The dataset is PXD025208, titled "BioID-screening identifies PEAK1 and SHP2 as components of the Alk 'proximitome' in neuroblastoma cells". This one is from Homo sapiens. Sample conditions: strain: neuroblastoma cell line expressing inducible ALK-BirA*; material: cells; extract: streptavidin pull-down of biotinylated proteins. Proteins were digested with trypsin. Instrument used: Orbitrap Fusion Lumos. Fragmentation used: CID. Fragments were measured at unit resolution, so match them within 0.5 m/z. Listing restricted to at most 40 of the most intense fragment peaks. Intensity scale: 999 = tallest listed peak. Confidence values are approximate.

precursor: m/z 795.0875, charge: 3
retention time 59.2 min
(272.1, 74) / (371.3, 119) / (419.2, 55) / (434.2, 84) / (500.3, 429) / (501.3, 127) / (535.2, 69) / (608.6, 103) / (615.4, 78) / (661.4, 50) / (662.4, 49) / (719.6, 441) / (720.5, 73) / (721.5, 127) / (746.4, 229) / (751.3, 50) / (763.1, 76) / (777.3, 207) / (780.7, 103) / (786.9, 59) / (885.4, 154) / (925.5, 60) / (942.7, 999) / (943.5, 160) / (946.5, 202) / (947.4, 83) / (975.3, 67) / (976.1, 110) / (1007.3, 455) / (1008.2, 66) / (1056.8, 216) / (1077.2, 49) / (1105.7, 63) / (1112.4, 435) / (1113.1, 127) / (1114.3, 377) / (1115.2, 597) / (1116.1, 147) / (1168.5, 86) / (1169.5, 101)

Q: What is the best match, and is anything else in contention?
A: [TMTpro]-ETPQGELRPEVVEDEVPR - 99%

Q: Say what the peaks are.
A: 272.1 y2; 371.3 y3; 434.2 b1; 500.3 y4; 501.3 y4 isotope; 535.2 b2; 608.6 b8^2+; 615.4 y5; 719.6 y12^2+; 721.5 b10^2+; 885.4 b13^2+; 942.7 b14^2+; 946.5 b6; 947.4 b6 isotope; 975.3 y17^2+; 1007.3 b15^2+; 1056.8 b16^2+; 1168.5 y10

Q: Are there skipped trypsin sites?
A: The peptide contains none.

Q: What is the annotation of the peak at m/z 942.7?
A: The ion observed at m/z 942.7 is b14^2+. It represents the first 14 residues (ETPQGELRPEVVED), charge 2+.

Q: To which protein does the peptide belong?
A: SH3 domain-binding protein 5-like (SH3BP5L, Q7L8J4), residues 12 to 29.

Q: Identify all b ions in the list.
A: b1, b2, b6, b8, b10, b13, b14, b15 and b16.